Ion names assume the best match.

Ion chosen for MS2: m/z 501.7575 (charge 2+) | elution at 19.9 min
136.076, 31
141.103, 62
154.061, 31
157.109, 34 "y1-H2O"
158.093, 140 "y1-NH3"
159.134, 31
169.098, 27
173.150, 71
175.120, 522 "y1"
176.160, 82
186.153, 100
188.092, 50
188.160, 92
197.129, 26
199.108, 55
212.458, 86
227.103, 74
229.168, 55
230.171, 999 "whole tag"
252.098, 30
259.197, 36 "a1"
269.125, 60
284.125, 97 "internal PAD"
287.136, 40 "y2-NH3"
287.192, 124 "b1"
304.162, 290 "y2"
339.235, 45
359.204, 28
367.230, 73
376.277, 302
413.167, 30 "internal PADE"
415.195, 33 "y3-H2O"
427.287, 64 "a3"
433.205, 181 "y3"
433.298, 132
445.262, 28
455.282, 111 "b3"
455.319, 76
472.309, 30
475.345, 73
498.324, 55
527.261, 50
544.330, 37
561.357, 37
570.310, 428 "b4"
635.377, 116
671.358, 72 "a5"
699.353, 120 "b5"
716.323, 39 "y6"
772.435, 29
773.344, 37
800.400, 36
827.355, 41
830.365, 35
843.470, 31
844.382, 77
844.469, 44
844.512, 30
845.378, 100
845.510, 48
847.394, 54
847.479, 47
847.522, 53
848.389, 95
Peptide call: (tmt)-GPADEER
Confidence in the match: 0.95
Modified residues: a TMT 6/10/11-plex tag on the N-terminus
Theoretical neutral mass: 1001.4981 Da
Error: +2.4 ppm
Bond coverage: 5 of 6
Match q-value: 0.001
Precursor neutral mass: 1001.500 Da
Specificity: one end was not made by the enzyme

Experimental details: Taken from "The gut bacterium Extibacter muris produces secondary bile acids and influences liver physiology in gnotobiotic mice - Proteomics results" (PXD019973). Species sampled: Mus musculus. Liver lysed in urea/CHAPS buffer, desalted, TMT-10-plex labelled; nano-UPLC (C18, 150 min gradient) on Q Exactive HF; search against mouse UniProt in ProteomeDiscoverer 2.2. The sample: material: liver. Cleaved with trypsin. Instrument | Q Exactive HF.